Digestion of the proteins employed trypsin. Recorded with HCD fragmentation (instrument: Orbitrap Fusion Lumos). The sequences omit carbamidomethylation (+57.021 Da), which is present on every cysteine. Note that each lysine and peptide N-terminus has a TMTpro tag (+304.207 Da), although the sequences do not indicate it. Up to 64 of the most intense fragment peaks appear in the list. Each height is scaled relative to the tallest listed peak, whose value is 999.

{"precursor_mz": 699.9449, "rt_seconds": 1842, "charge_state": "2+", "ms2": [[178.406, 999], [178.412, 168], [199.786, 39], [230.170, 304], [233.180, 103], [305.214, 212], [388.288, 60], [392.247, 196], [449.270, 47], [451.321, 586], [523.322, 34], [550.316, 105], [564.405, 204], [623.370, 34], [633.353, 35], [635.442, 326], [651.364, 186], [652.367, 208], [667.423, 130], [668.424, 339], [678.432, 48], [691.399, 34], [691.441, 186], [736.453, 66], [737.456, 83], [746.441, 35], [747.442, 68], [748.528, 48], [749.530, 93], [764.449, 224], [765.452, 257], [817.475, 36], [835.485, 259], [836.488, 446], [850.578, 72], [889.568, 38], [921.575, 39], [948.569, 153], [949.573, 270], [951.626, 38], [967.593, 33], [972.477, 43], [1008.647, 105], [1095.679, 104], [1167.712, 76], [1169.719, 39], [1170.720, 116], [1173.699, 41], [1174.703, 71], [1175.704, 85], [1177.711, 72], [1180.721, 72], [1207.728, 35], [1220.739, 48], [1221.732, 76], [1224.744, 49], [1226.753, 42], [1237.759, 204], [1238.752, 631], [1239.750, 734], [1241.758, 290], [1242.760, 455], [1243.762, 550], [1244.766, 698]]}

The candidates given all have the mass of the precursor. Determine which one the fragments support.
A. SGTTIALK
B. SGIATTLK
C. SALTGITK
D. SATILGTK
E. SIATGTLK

Answer: A
For the b and y ions, the match counts are 11 for A, 6 for B, 3 for C, 3 for D and 5 for E.

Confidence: almost certain
Peak assignments: 451.321 = y1; 564.405 = y2; 635.442 = y3; 748.528 = y4; 392.247 = b1; 449.270 = b2; 550.316 = b3; 651.364 = b4; 764.449 = b5; 835.485 = b6; 948.569 = b7; 633.353 = b4-H2O; 746.441 = b5-H2O; 817.475 = b6-H2O; 623.370 = a4; 736.453 = a5; 305.214 = tag ion